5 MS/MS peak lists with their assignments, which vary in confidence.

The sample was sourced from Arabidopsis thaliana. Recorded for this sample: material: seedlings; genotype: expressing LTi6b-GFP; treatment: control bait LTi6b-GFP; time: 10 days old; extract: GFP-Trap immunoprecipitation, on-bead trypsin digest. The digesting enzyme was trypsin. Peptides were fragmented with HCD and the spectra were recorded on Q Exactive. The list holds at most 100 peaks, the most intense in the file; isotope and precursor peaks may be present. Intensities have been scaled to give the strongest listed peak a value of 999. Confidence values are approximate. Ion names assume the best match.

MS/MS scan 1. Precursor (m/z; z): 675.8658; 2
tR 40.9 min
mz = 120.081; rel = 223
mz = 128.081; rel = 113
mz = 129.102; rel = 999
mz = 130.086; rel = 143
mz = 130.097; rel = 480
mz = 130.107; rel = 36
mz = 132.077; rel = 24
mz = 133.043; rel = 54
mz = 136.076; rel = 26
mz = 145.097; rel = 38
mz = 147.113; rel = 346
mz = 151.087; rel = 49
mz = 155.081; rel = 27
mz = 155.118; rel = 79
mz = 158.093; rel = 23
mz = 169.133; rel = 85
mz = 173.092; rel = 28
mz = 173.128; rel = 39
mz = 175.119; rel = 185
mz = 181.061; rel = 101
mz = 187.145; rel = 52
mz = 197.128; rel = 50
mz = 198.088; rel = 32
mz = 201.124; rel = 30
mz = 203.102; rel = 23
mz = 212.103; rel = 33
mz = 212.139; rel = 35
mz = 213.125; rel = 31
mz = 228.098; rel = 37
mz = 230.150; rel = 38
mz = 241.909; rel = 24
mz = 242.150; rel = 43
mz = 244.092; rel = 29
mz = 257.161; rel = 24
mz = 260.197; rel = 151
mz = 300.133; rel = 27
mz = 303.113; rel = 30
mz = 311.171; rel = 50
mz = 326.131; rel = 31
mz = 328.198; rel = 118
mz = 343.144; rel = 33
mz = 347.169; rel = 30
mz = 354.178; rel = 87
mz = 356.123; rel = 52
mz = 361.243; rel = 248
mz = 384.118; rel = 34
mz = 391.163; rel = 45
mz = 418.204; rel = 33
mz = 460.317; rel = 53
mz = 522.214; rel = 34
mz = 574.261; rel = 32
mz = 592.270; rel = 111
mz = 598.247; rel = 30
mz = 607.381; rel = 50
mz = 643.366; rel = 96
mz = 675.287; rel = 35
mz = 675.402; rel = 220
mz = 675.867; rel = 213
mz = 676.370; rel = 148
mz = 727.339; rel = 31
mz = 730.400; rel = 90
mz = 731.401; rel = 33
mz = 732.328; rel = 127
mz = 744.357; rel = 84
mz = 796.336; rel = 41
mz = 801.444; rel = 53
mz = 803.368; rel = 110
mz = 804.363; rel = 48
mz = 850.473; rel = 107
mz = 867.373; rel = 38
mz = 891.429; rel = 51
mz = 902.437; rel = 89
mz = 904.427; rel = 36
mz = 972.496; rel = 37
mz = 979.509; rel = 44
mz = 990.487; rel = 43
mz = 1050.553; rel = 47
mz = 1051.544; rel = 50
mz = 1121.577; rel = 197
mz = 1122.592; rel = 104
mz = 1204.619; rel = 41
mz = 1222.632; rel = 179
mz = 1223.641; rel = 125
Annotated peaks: 129.102 y1-H2O | 147.113 y1 | 675.867 p++ | 1121.577 y9 | 1222.632 y10 | 676.370 p++ M+1 | 130.086 y1-NH3 | 1223.641 y10 M+1 | 730.400 b6 | 311.171 y5++ | 391.163 y3-H2O | 1204.619 b10 | 230.150 b2 | 130.107 y1-H2O M+1 | 212.139 b2-H2O | 731.401 b6 M+1 | 213.125 b2-NH3
Possible peptides:
1. KTK(carb)DLTLVM(ox)DK: 20%
2. KTISASTTSTTPR: 5%
Different peptides fit this precursor.

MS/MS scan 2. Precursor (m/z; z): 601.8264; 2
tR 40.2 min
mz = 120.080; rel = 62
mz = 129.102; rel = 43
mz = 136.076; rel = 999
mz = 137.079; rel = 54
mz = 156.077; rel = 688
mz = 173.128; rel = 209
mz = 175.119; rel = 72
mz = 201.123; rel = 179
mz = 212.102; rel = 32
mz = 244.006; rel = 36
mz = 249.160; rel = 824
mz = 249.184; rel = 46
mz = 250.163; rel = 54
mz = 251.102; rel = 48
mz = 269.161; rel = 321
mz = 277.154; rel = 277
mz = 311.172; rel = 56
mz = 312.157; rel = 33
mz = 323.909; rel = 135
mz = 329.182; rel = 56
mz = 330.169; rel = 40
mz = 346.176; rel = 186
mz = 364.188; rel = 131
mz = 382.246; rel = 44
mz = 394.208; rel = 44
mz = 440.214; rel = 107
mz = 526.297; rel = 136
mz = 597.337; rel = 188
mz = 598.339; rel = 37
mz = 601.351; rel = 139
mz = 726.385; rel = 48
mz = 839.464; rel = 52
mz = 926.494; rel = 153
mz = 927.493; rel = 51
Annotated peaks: 136.076 imm. Y | 249.160 a2 | 156.077 y1 | 269.161 y2 | 277.154 b2 | 173.128 int SL-CO | 597.337 y6 | 346.176 b3-H2O | 201.123 int SL | 926.494 y9 | 526.297 y5 | 364.188 b3 | 329.182 int AGSI | 137.079 imm. Y M+1 | 250.163 a2 M+1 | 839.464 y8 | 927.493 y9 M+1 | 726.385 y7 | 251.102 int YS | 382.246 y3 | 330.169 int SLE | 598.339 y6 M+1 | 312.157 int SLE-H2O
Possible peptides:
1. LYSLEAGSIIH: 99%
Formula: C55H87N13O17
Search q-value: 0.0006
Termini: one end was not made by the enzyme

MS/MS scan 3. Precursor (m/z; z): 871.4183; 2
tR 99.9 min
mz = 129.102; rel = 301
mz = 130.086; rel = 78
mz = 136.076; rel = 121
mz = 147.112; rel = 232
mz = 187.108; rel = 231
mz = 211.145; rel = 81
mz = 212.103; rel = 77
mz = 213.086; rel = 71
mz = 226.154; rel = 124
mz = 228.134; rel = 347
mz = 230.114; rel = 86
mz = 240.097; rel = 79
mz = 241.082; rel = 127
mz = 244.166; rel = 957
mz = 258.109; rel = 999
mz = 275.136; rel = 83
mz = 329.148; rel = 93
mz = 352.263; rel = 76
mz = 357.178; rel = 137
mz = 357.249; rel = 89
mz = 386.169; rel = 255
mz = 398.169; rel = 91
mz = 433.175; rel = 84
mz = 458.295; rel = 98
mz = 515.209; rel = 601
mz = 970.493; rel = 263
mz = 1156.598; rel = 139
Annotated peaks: 258.109 b2 | 244.166 y2 | 515.209 b4 | 228.134 int VQ | 129.102 y1-H2O | 970.493 y8 | 386.169 b3 | 147.112 y1 | 187.108 int SV | 1156.598 y10 | 357.178 int VQE | 226.154 y2-H2O | 136.076 imm. Y | 458.295 y4 | 329.148 int QEA | 357.249 y3 | 230.114 a2 | 211.145 int LP | 240.097 b2-H2O | 130.086 y1-NH3
Possible peptides:
1. (carb)-DVQEASVYEGYTLPK: 90%
Formula: C77H116N18O28
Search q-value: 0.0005

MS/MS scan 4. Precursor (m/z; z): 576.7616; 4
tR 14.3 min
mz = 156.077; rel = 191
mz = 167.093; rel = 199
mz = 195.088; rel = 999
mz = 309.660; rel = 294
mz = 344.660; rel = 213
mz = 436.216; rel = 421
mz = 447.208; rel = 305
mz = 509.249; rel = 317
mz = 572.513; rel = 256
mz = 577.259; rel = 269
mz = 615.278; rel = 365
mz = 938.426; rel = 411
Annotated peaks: 195.088 b2 | 436.216 y4 | 509.249 b6 | 572.513 p-NH3++++ | 167.093 a2
Possible peptides:
1. HGSGLGHSSSHGQ(deam)HGSGSGRSSSR: 35%
2. HGSGLGHSSSHGQHGSGSGRSSSR via the M+1 peak: 20%
The extra dalton could be deamidation or an isotope peak.

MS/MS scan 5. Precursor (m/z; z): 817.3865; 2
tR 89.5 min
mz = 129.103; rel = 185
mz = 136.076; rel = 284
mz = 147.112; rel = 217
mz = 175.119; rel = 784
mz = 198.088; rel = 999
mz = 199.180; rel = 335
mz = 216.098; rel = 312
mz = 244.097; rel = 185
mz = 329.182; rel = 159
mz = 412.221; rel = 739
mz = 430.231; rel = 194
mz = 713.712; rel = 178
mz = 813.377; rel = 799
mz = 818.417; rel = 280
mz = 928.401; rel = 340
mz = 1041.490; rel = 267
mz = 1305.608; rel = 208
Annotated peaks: 198.088 b2-H2O | 813.377 y7 | 175.119 y1 | 412.221 b4-H2O | 928.401 y8 | 216.098 b2 | 136.076 imm. Y | 1041.490 y9 | 1305.608 y11 | 430.231 b4 | 329.182 b3
Possible peptides:
1. (carb)-TALTYIDGSGNWHR: 90%
Formula: C71H104N22O23
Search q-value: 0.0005